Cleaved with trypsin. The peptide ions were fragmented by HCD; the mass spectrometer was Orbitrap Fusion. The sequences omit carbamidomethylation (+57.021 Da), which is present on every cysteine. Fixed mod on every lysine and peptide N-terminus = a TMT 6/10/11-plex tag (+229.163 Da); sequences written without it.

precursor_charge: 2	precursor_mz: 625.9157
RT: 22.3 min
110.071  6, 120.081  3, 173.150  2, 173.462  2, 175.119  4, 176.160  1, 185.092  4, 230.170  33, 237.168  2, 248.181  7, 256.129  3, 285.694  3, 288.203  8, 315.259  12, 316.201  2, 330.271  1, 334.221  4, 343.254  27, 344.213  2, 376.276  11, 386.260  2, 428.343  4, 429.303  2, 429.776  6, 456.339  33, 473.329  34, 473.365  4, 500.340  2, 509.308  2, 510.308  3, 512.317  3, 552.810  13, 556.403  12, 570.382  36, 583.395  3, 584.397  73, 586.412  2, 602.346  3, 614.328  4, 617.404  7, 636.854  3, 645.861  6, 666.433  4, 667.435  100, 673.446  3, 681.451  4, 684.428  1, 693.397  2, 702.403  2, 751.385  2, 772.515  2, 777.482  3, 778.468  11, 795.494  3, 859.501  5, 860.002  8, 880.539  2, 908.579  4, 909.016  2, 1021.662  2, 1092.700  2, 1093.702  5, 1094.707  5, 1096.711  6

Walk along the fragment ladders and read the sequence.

The 2+ precursor at m/z 625.9157 corresponds to a neutral mass of 1249.817 Da.

y series | from C-terminus | start H2O + H+ (19.018):
y1 376.276: +357.258 = K(+229.16)
y2 473.329: +97.053 = P
y3 570.382: +97.053 = P
y4 667.435: +97.053 = P
y5 795.494: +128.059 = Q
y6 908.579: +113.085 = L/I
Gap between the last y ion and the whole peptide (MH+): 342.25 = L/I with the terminal +229.16

b ions read from the N-terminal end; the starting point is a proton (1.007):
b1 343.254: +342.247 = L/I with the terminal +229.16
b2 456.339: +113.085 = L/I
b3 584.397: +128.058 = Q
b4 681.451: +97.054 = P
Subtract the last b ion from the whole peptide (MH+, less water): 551.36 = an unresolved gap

The matched sequence, LLQPPPK, has a theoretical mass of 1249.816 Da. The mass differences alone cannot distinguish L from I.

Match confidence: high, 99%
Explained peaks: y(4) 667.435, b(3) 584.397, y(3) 570.382, y(2) 473.329, b(2) 456.339, intact tag 230.170, b(1) 343.254, a(3) 556.403, a(1) 315.259, y(5)-NH3 778.468, y(1) 376.276, prec-NH3(2+) 617.404, a(2) 428.343, y(6) 908.579, b(4) 681.451, y(4)(2+) 334.221, y(5) 795.494